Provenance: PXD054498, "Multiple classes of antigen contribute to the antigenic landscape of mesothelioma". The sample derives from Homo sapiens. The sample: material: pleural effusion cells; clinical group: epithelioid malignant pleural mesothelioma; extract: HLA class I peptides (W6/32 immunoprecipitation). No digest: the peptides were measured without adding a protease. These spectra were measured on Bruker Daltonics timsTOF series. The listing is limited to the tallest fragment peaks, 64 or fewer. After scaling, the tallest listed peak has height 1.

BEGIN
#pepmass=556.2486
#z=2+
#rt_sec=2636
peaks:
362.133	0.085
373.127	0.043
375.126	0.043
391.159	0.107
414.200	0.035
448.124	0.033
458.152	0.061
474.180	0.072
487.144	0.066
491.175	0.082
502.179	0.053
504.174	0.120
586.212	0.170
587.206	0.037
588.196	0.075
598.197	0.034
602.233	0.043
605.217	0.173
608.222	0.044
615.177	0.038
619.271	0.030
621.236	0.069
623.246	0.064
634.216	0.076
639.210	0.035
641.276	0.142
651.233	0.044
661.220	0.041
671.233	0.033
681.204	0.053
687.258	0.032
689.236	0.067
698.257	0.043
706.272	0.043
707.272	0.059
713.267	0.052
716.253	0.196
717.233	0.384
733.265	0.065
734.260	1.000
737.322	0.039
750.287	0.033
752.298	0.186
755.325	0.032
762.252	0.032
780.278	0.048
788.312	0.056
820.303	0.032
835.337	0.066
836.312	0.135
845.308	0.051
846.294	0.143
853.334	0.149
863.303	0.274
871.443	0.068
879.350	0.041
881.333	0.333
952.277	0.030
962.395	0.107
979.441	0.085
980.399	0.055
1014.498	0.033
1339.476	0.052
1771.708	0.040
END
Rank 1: TEMENEFVL
How sure: 0.99
Modified residues: none
Calculated mass: 1110.4903 Da
Mass error: -6.9 ppm
Intensity explained: 55%
Bonds covered: 6 of 8
Source protein: Keratin, type II cytoskeletal 8 (KRT8, P05787)
Protein's organism: Homo sapiens
Precursor neutral mass: 1110.483 Da
Order not fixed by the main ion series: T1-M3
Fragment assignments: b6 734.260, b6-NH3 717.233, b7 881.333, b7-H2O 863.303, b6-H2O 716.253, b5 605.217, a7 853.334, int(EMEN) 504.174, b8-H2O 962.395, int(NEF) 391.159, b3 362.133, b4 491.175, b5-NH3 588.196, b8 980.399, a6 706.272, int(MEN) 375.126, int(ENE) 373.127, b5-H2O 587.206